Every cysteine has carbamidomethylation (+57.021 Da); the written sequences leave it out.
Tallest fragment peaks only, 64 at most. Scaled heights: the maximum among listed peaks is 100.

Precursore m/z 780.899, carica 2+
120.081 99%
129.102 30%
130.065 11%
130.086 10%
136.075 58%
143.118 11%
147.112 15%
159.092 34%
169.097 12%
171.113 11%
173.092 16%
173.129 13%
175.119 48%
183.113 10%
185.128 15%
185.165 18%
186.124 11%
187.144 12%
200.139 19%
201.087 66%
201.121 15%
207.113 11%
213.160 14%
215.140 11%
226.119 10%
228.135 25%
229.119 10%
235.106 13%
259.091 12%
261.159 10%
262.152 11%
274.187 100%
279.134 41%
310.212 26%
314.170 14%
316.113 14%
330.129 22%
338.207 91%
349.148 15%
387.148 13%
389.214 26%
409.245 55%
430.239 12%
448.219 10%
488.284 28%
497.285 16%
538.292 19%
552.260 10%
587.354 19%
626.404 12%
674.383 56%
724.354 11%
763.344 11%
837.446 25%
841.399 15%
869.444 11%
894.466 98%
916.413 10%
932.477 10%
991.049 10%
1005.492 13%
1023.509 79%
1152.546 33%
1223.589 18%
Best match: [Gln->pyro-Glu]-QLIAEEGYSVVDVR
Est. probability: 0.99
Chemical formula: C69H109N17O24 | Calculated mass: 1559.7831 Da | Intensity explained: 62% | Protein match: Rhodanese-like domain-containing protein 9, chloroplastic (STR9, O48529) | Residues: 59-72 | Organism: Arabidopsis thaliana | Residues the ladder does not order: Q1-I3
Peak identities:
mz,ion
274.187,y2
894.466,y8
338.207,b3
1023.509,y9
201.087,int AE
136.075,Y immonium
674.383,y6
409.245,b4
175.119,y1
1152.546,y10
488.284,y4
310.212,a3
389.214,y3
837.446,y7
330.129,int AEE
587.354,y5
538.292,b5
1223.589,y11
173.092,int AE-CO
185.128,int IA
316.113,int EEG
314.170,int IAE
387.148,int AEEG
1005.492,y9-H2O
259.091,int EE
724.354,b7
207.113,b2-H2O

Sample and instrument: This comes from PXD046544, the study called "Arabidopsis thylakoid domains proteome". Taxonomy: Arabidopsis thaliana. Digestion enzyme: trypsin. The spectra come from Q Exactive, and fragmentation was by HCD.